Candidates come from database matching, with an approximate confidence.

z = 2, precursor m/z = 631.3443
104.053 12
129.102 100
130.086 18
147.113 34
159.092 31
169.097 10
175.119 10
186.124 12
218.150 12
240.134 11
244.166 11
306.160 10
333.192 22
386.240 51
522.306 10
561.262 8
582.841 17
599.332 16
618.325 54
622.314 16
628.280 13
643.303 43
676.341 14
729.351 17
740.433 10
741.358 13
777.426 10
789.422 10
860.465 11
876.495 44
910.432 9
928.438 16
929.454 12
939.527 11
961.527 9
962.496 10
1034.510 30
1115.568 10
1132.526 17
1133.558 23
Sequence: KVC(pam)ALGQGTWK
Posterior probability: 90%
Next best: none
Modifications: propionamide on C3 | Monoisotopic mass: 1260.6649 Da | Error: +7.3 ppm | Intensity explained: 35% | Bond coverage: 6 of 10 | Source protein: Aldo/keto reductase (Amuc_1775, B2UMN7) | Position in protein: 13-23 | Measured neutral mass: 1260.674 Da
Matched peaks: y(1)-H2O (129.102); y(1)-NH3 (130.086); y(1) (147.113); immonium W (159.092); y(2) (333.192); y(6) (676.341); y(7) (789.422); y(8) (860.465); y(9) (1034.510); b(10) (1115.568)

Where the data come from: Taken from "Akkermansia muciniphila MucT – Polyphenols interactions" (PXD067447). The sample originates from Akkermansia muciniphila ATCC BAA-835. Recorded for this sample: strain: MucT (ATCC BAA-835); material: cells; medium: basal medium; treatment: vehicle control; time: 12 h. Enzyme: trypsin. Acquisition: HCD on Orbitrap Exploris 480.